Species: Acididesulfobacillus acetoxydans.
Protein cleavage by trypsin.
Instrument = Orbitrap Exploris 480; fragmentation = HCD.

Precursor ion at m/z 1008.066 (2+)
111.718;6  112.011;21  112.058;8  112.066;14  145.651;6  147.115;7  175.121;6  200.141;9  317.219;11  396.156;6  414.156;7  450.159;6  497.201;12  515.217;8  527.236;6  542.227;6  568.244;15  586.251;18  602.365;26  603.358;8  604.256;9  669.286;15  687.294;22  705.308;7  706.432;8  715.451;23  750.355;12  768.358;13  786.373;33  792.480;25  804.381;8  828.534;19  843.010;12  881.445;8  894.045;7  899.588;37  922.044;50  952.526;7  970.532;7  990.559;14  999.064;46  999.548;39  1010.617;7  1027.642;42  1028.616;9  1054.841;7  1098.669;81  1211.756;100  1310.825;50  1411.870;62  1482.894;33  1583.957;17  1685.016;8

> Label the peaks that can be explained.
147.115: y1 +K, 317.219: y3 +GL, 602.365: y5 +RE, 715.451: y6 +I, 828.534: y7 +I, 1027.642: y9 +QA, 1098.669: y10 +A, 1211.756: y11 +L, 1310.825: y12 +V, 1411.870: y13 +T, 706.432: y13^2, 1482.894: y14 +A, 1583.957: y15 +T, 792.480: y15^2, 1685.016: y16 +T, 843.010: y16^2, 922.044: y18^2 +GT, 604.256: b7, 705.308: b8 +T, 804.381: b9 +V, 1010.617: y9-NH3, 515.217: b6-H2O, 586.251: b7-H2O, 687.294: b8-H2O, 786.373: b9-H2O, 999.064: p-H2O^2, 999.548: p-NH3^2

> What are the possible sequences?
GDGTTTATVLAQAIIREGLK, probability 0.99

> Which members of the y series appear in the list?
y1, y3, y5, y6, y7, y9, y10, y11, y12, y13, y14, y15, y16 and y18.

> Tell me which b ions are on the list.
b7, b8 and b9.